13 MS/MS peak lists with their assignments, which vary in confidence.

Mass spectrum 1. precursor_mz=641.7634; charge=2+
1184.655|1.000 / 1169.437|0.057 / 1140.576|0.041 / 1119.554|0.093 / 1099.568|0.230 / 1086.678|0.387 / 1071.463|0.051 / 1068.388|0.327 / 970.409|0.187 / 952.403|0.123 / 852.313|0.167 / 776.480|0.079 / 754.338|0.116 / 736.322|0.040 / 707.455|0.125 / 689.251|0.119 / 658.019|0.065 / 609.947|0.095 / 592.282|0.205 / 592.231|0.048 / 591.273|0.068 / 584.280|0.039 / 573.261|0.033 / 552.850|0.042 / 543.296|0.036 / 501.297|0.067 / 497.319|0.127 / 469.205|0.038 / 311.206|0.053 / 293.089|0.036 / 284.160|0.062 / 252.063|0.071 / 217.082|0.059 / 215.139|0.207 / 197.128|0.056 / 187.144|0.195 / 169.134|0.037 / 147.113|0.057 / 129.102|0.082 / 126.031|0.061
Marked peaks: 147.113 is y1, 689.251 is y6, 852.313 is y7, 1068.388 is y9, 1169.437 is y10, 215.139 is b2, 129.102 is y1-H2O, 591.273 is y6-H3PO4, 754.338 is y7-H3PO4, 970.409 is y9-H3PO4, 1071.463 is y10-H3PO4, 197.128 is b2-H2O, 284.160 is b3-H2O, 187.144 is a2
Putative peptide: LTSEYSSSNS[Phospho]K, 35% or LTSEYSSS[Phospho]NSK, 25% or LTSEYSS[Phospho]SNSK, 20% or LTSEYS[Phospho]SSNSK, 20%
These differ only in where the modification sits.

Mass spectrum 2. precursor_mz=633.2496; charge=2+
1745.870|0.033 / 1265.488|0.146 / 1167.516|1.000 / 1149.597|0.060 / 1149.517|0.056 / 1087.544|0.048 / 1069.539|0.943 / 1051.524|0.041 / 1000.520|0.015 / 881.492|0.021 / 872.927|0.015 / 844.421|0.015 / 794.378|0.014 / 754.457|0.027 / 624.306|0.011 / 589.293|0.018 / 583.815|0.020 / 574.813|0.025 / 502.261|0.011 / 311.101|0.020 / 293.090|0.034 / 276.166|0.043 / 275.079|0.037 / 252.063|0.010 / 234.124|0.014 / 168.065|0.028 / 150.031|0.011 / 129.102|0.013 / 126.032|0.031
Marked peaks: 276.166 is y2, 502.261 is y4, 589.293 is y5, 844.421 is y8-H3PO4, 1000.520 is y9-H3PO4, 1265.488 is precursor
Putative peptide: S[Phospho]RSVS[Phospho]SPETR, 45% or S[Phospho]RS[Phospho]VSSPETR, 40% or S[Phospho]RSVSS[Phospho]PETR, 5%
These differ only in where the modification sits.

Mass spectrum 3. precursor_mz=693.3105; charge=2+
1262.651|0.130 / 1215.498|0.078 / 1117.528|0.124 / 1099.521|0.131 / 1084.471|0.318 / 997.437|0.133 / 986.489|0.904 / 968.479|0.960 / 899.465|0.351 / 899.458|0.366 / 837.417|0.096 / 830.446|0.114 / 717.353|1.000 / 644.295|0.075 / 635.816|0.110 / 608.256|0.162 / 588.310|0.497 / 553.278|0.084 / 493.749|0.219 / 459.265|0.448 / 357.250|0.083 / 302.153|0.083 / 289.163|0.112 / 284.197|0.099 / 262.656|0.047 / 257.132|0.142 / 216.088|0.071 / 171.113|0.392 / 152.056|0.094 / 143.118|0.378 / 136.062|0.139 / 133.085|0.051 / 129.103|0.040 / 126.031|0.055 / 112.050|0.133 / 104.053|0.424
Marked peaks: 289.163 is y2, 459.265 is y4, 588.310 is y5, 717.353 is y6, 830.446 is y7, 997.437 is y8, 1084.471 is y9, 1215.498 is y10, 608.256 is y10^2, 171.113 is b2, 302.153 is b3, 899.458 is y8-H3PO4, 986.489 is y9-H3PO4, 493.749 is y9-H3PO4^2, 1117.528 is y10-H3PO4, 143.118 is a2, 104.053 is immonium M
Putative peptide: GLMSS[Phospho]IEEGLNR, 99%

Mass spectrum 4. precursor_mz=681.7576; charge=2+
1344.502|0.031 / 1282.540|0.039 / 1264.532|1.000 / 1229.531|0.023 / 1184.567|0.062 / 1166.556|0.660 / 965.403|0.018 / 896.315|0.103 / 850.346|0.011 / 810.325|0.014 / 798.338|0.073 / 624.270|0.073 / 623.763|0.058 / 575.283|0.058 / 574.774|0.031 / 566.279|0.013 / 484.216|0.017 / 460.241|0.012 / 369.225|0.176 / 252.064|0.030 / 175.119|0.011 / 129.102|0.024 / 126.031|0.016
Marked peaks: 175.119 is y1, 369.225 is y3, 850.346 is y8-H3PO4, 484.216 is b4-H3PO4, 896.315 is b8-H3PO4
Putative peptide: REES[Phospho]SSAS[Phospho]PPR, 45% or REESS[Phospho]SAS[Phospho]PPR, 15% or REESSS[Phospho]AS[Phospho]PPR, 15% or REES[Phospho]SS[Phospho]ASPPR, 5% or other, 20%
These differ only in where the modification sits.

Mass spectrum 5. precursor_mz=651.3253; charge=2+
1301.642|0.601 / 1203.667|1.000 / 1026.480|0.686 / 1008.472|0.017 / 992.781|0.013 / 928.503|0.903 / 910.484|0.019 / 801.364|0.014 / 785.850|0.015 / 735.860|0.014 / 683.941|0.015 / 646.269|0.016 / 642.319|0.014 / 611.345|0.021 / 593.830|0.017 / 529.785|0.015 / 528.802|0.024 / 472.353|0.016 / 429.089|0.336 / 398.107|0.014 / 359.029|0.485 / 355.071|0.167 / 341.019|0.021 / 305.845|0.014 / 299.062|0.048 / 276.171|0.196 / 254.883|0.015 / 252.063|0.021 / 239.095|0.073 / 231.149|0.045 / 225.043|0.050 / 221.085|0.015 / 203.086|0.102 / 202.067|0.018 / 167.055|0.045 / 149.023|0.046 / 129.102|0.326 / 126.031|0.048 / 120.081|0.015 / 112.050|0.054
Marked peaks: 801.364 is y6, 1026.480 is y8, 276.171 is b2, 129.102 is y1-H2O, 928.503 is y8-H3PO4, 1008.472 is y8-H2O, 528.802 is y9-H3PO4^2, 642.319 is precursor-H2O^2, 1301.642 is precursor, 120.081 is immonium F
Putative peptide: FKPQSRLS[Phospho]MK, 50% or FKPQS[Phospho]RLSMK, 35%
These differ only in where the modification sits.

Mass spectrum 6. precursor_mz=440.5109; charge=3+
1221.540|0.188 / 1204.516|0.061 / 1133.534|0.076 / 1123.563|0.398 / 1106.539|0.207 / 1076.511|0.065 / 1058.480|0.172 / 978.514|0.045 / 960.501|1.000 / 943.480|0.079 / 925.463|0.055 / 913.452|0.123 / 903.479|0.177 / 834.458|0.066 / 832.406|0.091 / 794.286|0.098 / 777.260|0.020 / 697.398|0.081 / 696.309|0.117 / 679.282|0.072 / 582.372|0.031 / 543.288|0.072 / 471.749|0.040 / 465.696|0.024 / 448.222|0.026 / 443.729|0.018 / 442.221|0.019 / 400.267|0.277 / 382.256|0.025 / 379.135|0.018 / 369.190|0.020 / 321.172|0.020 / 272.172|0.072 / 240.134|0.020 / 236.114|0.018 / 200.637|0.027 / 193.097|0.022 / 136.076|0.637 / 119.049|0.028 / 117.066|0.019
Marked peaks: 400.267 is y3, 200.637 is y3^2, 382.256 is y3-H2O, 582.372 is y5-H3PO4, 697.398 is y6-H3PO4, 834.458 is y7-H3PO4, 1058.480 is y9-H3PO4, 193.097 is a2, 136.076 is immonium Y
Putative peptide: YGS[Phospho]HDS[Phospho]LPRK, 85% or Y[Phospho]GSHDS[Phospho]LPRK, 10%
These differ only in where the modification sits.

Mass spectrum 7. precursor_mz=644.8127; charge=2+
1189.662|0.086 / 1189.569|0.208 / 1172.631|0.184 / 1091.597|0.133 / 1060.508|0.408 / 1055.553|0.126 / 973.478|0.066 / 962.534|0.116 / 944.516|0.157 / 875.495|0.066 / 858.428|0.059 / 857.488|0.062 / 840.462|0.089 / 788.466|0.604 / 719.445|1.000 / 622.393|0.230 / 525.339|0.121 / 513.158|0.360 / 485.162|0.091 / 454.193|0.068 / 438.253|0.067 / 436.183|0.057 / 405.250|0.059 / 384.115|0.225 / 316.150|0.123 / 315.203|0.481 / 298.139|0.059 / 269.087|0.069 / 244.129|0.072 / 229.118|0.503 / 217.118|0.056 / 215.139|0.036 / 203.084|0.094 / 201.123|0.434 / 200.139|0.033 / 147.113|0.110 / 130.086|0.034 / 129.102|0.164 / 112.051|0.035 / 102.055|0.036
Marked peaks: 147.113 is y1, 315.203 is y3, 525.339 is y5, 622.393 is y6, 719.445 is y7, 973.478 is y9, 1060.508 is y10, 229.118 is b2, 316.150 is b3, 129.102 is y1-H2O, 130.086 is y1-NH3, 200.139 is y2-H2O, 788.466 is y8-H3PO4, 875.495 is y9-H3PO4, 438.253 is y9-H3PO4^2, 962.534 is y10-H3PO4, 298.139 is b3-H2O, 201.123 is a2, 405.250 is internal-PPPL, 102.055 is immonium E
Putative peptide: VESSS[Phospho]PPPLPAK, 98%

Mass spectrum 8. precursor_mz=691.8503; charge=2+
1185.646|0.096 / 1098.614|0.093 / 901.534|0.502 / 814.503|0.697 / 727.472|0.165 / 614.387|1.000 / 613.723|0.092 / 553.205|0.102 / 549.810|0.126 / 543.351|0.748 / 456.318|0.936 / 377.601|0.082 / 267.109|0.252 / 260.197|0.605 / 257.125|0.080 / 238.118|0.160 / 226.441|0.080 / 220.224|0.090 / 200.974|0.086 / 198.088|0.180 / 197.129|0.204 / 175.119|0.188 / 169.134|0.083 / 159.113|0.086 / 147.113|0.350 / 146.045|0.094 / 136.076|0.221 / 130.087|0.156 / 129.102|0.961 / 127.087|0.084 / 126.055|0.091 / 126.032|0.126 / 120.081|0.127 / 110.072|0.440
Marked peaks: 147.113 is y1, 260.197 is y2, 456.318 is y4, 543.351 is y5, 614.387 is y6, 727.472 is y7, 814.503 is y8, 901.534 is y9, 129.102 is y1-H2O, 130.087 is y1-NH3, 1098.614 is y11-H3PO4, 549.810 is y11-H3PO4^2, 1185.646 is y12-H3PO4, 159.113 is a2, 169.134 is internal-PV-CO, 197.129 is internal-PV
Putative peptide: VSS[Phospho]QSSLASPVLK, 90% or VS[Phospho]SQSSLASPVLK, 5%
These differ only in where the modification sits.

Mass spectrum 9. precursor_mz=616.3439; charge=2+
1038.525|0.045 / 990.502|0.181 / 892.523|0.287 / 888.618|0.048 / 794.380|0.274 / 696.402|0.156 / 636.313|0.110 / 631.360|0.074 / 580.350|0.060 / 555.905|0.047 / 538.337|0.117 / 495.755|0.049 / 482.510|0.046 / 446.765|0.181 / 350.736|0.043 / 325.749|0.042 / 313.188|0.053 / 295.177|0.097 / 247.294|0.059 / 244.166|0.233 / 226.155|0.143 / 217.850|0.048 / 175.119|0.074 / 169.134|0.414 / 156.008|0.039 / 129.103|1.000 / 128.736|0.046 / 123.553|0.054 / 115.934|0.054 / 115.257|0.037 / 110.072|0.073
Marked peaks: 244.166 is y2, 636.313 is y5, 794.380 is y7, 990.502 is y9, 495.755 is y9^2, 129.103 is y1-H2O, 226.155 is y2-H2O, 313.188 is y3-H3PO4, 538.337 is y5-H3PO4, 696.402 is y7-H3PO4, 892.523 is y9-H3PO4, 446.765 is y9-H3PO4^2
Putative peptide: KLPVSAPKS[Phospho]PK, 99%

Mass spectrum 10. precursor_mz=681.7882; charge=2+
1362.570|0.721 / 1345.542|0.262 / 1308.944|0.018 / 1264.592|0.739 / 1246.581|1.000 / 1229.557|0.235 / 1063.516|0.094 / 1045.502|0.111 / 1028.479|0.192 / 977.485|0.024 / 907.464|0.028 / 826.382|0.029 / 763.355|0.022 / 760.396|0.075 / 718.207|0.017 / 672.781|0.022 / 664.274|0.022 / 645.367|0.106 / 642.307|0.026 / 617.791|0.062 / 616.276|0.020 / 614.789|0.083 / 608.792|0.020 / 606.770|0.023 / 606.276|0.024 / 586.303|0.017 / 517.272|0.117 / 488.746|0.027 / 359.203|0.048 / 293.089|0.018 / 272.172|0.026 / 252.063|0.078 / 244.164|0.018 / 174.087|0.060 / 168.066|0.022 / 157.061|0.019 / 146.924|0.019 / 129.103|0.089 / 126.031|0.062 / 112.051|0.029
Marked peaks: 272.172 is y2, 359.203 is y3, 517.272 is y5, 645.367 is y6, 760.396 is y7, 907.464 is y8, 718.207 is b6, 488.746 is y9-H3PO4^2, 1063.516 is y10-H3PO4, 174.087 is a2, 672.781 is precursor-H2O^2, 1362.570 is precursor
Putative peptide: NSSS[Phospho]FDKGTSPR, 80% or NS[Phospho]SSFDKGTSPR, 5% or other, 15%
These differ only in where the modification sits.

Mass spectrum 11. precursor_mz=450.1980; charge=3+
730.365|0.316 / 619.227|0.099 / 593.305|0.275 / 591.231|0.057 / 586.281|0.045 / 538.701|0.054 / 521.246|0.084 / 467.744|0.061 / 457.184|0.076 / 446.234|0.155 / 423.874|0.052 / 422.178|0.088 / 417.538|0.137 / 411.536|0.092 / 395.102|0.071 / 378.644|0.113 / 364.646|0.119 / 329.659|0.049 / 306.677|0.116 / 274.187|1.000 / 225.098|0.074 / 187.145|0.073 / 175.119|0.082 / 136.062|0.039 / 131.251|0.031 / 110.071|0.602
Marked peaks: 175.119 is y1, 274.187 is y2, 446.234 is y4, 593.305 is y5, 730.365 is y6, 225.098 is b2, 619.227 is b5, 378.644 is b6^2, 422.178 is b4-H3PO4, 521.246 is b5-H3PO4, 329.659 is b6-H3PO4^2, 591.231 is a5, 417.538 is precursor-H3PO4^3, 457.184 is internal-HFGD, 110.071 is immonium H
Putative peptide: HSS[Phospho]QVHFGDVR, 85% or HS[Phospho]SQVHFGDVR, 10%
These differ only in where the modification sits.

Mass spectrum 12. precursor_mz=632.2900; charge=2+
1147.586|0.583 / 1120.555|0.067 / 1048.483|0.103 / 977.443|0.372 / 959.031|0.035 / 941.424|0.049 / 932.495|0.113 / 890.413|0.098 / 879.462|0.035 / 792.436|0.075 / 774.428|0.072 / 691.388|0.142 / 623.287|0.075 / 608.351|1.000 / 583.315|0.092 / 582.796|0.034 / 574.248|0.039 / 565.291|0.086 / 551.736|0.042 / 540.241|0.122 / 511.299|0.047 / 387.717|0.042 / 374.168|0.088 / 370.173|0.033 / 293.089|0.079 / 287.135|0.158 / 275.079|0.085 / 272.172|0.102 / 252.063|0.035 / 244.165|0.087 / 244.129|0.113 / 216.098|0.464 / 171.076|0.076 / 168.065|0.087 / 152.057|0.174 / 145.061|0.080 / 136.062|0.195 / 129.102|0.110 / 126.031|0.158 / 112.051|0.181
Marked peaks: 272.172 is y2, 511.299 is y5, 608.351 is y6, 890.413 is y8, 977.443 is y9, 1048.483 is y10, 145.061 is b2, 216.098 is b3, 287.135 is b4, 374.168 is b5, 691.388 is y7-H3PO4, 792.436 is y8-H3PO4, 879.462 is y9-H3PO4, 623.287 is precursor-H2O^2
Putative peptide: SGAASTT[Phospho]PPAAPR, 95%

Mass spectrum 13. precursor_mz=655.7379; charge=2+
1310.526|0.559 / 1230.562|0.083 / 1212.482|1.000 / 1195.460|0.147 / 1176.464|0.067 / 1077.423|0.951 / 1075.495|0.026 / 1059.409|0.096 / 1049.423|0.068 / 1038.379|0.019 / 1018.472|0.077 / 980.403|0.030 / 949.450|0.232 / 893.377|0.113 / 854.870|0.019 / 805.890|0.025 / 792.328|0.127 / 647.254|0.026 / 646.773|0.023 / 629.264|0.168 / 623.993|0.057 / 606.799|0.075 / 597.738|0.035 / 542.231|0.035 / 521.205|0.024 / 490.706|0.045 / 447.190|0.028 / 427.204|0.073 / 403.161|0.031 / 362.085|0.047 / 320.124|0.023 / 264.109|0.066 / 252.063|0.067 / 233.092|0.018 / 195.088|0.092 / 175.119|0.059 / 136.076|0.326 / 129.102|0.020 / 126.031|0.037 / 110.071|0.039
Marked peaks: 175.119 is y1, 427.204 is y3, 542.231 is y4, 629.264 is y5, 792.328 is y6, 893.377 is y7, 447.190 is y7^2, 980.403 is y8, 490.706 is y8^2, 1049.423 is y9-H3PO4, 233.092 is b2-H3PO4, 320.124 is b3-H3PO4, 1038.379 is b9-H3PO4, 110.071 is immonium H, 136.076 is immonium Y
Putative peptide: YS[Phospho]STYSDHDR, 99%

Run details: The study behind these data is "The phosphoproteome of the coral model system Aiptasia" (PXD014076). The biological material was derived from Exaiptasia diaphana. Protein cleavage by trypsin. Fragment m/z values are singly charged equivalents where a charge could be assigned, and as recorded otherwise.